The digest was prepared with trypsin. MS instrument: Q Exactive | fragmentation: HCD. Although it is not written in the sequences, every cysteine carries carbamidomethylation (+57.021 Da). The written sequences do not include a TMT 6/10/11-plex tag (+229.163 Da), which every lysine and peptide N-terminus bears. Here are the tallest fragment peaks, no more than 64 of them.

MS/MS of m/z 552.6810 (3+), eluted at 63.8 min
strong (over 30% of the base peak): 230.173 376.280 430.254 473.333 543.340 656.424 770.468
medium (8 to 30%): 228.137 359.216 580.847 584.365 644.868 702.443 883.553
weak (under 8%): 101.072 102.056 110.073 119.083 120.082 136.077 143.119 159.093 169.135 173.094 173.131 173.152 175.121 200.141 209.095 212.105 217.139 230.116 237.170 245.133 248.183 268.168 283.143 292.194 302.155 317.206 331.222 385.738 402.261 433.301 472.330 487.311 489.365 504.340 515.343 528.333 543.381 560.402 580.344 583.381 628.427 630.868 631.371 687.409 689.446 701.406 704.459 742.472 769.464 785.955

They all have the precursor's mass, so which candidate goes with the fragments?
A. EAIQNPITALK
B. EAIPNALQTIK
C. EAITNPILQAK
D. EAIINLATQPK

D.

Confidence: almost certain
Peak labels: y1 (376.28); y2 (473.33); y2 2+ (237.17); y4 (702.44); b1 (359.22); b2 (430.25); b3 (543.34); b4 (656.42); b5 (770.47); b6 (883.55); y3-H2O (583.38); y3-NH3 (584.37); a1 (331.22); a2 (402.26); a3 (515.34); a4 (628.43); a5 (742.47); int AT (173.09); int IN-CO (200.14); int TQ-H2O (212.11); int IN (228.14); int TQ (230.12); imm. Q (101.07); imm. E (102.06); intact tag (230.17)